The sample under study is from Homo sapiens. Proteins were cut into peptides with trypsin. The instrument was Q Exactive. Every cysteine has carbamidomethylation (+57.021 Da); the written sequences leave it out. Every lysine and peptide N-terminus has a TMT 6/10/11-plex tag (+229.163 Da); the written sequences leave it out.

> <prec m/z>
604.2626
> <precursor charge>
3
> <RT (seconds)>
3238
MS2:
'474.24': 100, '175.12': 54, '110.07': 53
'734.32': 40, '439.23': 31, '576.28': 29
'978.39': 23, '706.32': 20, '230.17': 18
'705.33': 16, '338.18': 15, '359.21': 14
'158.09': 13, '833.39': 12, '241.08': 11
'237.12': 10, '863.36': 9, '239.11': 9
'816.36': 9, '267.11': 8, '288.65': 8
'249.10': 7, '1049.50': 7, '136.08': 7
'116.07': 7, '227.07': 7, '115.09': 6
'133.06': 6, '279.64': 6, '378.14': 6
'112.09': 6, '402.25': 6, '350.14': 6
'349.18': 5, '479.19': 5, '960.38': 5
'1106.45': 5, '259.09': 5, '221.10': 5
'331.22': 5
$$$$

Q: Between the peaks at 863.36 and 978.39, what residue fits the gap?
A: Subtraction gives 115.03, which matches the residue mass of aspartate (D) (115.03).

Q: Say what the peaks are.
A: [(175.12, "y1"), (338.18, "y2"), (439.23, "y3"), (576.28, "y4"), (288.65, "y4(2+)"), (705.33, "y5"), (833.39, "y6"), (359.21, "b1"), (474.24, "b2"), (734.32, "b4"), (863.36, "b5"), (978.39, "b6"), (1106.45, "b7"), (158.09, "y1-NH3"), (279.64, "y4-H2O(2+)"), (816.36, "y6-NH3"), (960.38, "b6-H2O"), (331.22, "a1"), (706.32, "a4"), (221.10, "int HT-H2O"), (239.11, "int HT"), (241.08, "int EE-H2O"), (249.10, "int EH-H2O"), (259.09, "int EE"), (267.11, "int EH"), (110.07, "H immonium"), (112.09, "R-NH3 immonium"), (136.08, "Y immonium"), (230.17, "whole tag")]

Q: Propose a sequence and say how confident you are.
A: EDMEEDQEHTYR
How sure: 99%

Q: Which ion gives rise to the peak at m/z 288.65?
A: m/z 288.65 is due to y4(2+), that is, the last 4 residues (HTYR), charge 2+.